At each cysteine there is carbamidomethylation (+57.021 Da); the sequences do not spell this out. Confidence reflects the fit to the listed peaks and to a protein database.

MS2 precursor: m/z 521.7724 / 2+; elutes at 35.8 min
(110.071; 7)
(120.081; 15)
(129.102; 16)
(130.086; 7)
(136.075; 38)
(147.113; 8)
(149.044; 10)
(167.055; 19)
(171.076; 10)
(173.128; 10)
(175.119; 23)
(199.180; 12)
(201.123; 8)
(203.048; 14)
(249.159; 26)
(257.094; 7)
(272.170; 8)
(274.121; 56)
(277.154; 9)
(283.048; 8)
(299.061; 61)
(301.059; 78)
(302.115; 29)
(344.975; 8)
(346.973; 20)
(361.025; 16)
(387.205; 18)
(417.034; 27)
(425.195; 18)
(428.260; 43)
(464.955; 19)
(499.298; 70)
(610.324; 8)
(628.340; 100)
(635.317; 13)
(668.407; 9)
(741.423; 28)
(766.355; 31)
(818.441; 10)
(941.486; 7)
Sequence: (+42.01)-CVLEAPVGR [99%]
Modified residues: acetylation on the N-terminus
Theoretical neutral mass: 1041.5277 Da
Explained intensity: 42%
Bond coverage: 6 of 8
Measured neutral mass: 1041.530 Da
Order taken from the database: P6-G8
Labelled peaks: y1 +R (175.119), y4 +PVG (428.260), y5 +A (499.298), y6 +E (628.340), y7 +L (741.423), b1 +(+42.01)-C (203.048), b2 +V (302.115), y6-H2O (610.324), a2 (274.121), a3 (387.205)

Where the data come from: Sample: Homo sapiens. Method used for fragmentation: HCD.